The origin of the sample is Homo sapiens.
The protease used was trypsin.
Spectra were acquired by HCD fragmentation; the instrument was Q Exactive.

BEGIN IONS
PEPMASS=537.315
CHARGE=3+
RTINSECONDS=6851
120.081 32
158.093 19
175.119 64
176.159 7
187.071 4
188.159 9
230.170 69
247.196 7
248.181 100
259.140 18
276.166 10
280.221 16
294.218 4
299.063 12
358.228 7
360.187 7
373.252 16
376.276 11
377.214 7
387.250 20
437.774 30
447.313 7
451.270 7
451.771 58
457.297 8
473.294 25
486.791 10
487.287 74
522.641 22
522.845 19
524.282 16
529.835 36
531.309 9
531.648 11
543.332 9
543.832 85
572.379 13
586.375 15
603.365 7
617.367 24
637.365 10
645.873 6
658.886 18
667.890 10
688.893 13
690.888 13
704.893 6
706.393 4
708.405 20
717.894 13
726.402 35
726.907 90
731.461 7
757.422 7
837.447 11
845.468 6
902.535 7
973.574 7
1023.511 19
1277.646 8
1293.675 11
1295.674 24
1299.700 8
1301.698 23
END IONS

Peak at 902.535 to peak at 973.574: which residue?
Spacing 71.039 -> alanine (A), residue mass 71.037.

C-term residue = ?
Arginine, symbol R.

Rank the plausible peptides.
{"[TMT6plex]-K[TMT6plex]GEEALFTTR": "99%"}

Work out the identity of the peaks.
175.119 → y1
276.166 → y2
377.214 → y3
524.282 → y4
637.365 → y5
708.405 → y6
837.447 → y7
1023.511 → y9
294.218 → b1(2+)
387.250 → b3(2+)
902.535 → b4
451.771 → b4(2+)
973.574 → b5
487.287 → b5(2+)
543.832 → b6(2+)
617.367 → b7(2+)
667.890 → b8(2+)
158.093 → y1-NH3
259.140 → y2-NH3
360.187 → y3-NH3
658.886 → b8-H2O(2+)
531.309 → p-H2O(3+)
187.071 → GE internal
120.081 → imm F
230.170 → tag ion
531.648 → p-H2O(3+)+i

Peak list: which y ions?
y1, y2, y3, y4, y5, y6, y7 and y9.

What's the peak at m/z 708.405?
That peak, m/z 708.405, is y6: the last 6 residues (ALFTTR), charge 1+.